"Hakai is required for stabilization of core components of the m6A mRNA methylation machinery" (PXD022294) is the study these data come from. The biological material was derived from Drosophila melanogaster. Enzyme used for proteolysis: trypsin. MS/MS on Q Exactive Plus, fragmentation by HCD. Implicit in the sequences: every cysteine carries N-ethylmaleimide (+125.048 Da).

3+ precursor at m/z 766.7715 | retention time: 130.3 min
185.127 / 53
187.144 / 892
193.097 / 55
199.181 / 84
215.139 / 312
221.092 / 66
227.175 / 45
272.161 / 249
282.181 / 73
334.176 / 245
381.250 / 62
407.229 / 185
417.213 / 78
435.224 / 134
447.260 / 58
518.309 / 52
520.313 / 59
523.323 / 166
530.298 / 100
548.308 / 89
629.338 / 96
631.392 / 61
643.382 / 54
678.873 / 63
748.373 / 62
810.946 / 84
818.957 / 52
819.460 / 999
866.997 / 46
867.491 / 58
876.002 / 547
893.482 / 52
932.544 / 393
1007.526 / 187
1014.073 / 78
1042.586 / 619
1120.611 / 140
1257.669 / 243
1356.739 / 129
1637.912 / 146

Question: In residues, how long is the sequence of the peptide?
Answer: 20 residues.

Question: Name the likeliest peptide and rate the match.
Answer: TLGYILPAIVHINNQQPLQR[Label:13C(6)15N(4)]
Est. probability: 99%
Not ruled out: nothing close

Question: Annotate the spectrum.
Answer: y1 = 185.13 | a2 = 187.14 | internal GY-28 = 193.10 | internal IL-28 = 199.18 | b2 = 215.14 | internal GY = 221.09 | internal IL = 227.18 | b3 = 272.16 | internal LPA = 282.18 | internal LGY = 334.18 | internal PAIV = 381.25 | a4 = 407.23 | b4-18 = 417.21 | b4 = 435.22 | internal LGYI = 447.26 | internal PAIVH = 518.31 | a5 = 520.31 | y4 = 523.32 | b5-18 = 530.30 | b5 = 548.31 | y10^2 = 629.34 | internal PAIVHI = 631.39 | b6-18 = 643.38 | y11^2 = 678.87 | y14-17^2 = 810.95 | y14^2 = 819.46 | y15-17^2 = 867.49 | y15^2 = 876.00 | y7 = 893.48 | y16^2 = 932.54 | y8 = 1007.53 | y17^2 = 1014.07 | y18^2 = 1042.59 | y9 = 1120.61 | y10 = 1257.67 | y11 = 1356.74 | y14 = 1637.91

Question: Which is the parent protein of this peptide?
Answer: ATP-dependent RNA helicase p62 (Rm62, P19109), residues 332 to 351; number of other genes with the same peptide: 1.

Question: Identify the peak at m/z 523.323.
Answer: It is y4 at m/z 523.323: the last 4 residues (PLQR), charge 1+.

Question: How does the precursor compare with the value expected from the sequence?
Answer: Taking 766.7701 as the calculated m/z, the error equals +1.9 ppm.